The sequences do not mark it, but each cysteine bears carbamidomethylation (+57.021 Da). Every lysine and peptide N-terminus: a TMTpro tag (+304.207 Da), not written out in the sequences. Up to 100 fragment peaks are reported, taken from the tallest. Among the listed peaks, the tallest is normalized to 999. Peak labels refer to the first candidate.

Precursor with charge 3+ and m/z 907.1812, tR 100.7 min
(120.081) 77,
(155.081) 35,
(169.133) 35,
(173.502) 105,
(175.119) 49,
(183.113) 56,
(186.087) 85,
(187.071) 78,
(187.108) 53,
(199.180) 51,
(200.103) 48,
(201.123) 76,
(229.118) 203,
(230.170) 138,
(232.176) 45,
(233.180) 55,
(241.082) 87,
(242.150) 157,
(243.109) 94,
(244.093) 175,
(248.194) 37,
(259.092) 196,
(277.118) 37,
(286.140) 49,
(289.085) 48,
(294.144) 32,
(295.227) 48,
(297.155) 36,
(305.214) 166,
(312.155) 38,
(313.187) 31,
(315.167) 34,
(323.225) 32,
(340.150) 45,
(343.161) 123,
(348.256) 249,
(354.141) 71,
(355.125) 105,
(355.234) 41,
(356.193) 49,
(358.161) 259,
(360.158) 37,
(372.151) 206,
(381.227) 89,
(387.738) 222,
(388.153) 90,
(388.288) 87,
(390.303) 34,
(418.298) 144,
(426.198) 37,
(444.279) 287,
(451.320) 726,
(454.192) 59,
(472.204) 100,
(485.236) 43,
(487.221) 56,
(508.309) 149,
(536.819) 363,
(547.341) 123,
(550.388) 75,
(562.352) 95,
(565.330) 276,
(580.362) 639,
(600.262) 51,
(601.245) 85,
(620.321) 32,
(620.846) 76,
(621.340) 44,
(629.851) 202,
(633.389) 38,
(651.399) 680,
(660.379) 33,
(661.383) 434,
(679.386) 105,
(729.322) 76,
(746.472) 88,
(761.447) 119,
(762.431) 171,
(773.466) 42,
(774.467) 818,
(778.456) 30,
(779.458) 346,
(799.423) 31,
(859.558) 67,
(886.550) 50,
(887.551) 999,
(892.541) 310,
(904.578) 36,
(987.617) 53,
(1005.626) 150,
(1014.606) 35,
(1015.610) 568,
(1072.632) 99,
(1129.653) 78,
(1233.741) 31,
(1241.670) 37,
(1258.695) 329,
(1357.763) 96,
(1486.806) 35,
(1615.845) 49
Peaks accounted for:
b5	887.551
b4	774.467
y1	451.320
y3	651.399
y2	580.362
b6	1015.610
b3	661.383
y4	779.458
b9	1258.695
y5	892.541
int EVE	358.161
int QGGE	372.151
int EV	229.118
int EE	259.092
int EN	244.093
y4-NH3	762.431
whole tag	305.214
int LQ	242.150
y6	1005.626
b1	418.298
int GGEV	343.161
b2	547.341
y4-H2O	761.447
b7	1072.632
b10	1357.763
y2-H2O	562.352
int QGG	243.109
y4-H2O 2+	381.227
a4	746.472
int EE-H2O	241.082
int QG	186.087
b8	1129.653
int GE	187.071
int EV-CO	201.123
a5	859.558
y6-H2O	987.617
b12	1615.845
int LQGG	356.193
int GEV	286.140
int QA	200.103
int EVE-H2O	340.150
int LLQ	355.234
a3	633.389
b9-NH3	1241.670
b11	1486.806
a1	390.303
int LQA	313.187
y8	1233.741
Ranking:
* LENLLQGGEVEEVILQAEK (99%)
Modifications: only the fixed ones
Chemical formula: C108[13C]14H205N25[15N]4O39
Mass error: -3.0 ppm
Explained intensity: 69%
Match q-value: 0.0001
Stretches of unproven order: none

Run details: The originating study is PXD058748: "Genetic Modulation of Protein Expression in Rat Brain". Sample organism: Rattus norvegicus. Experimental condition: material: whole brain. Proteolysis: trypsin. The spectra come from Orbitrap Fusion, and fragmentation was by HCD.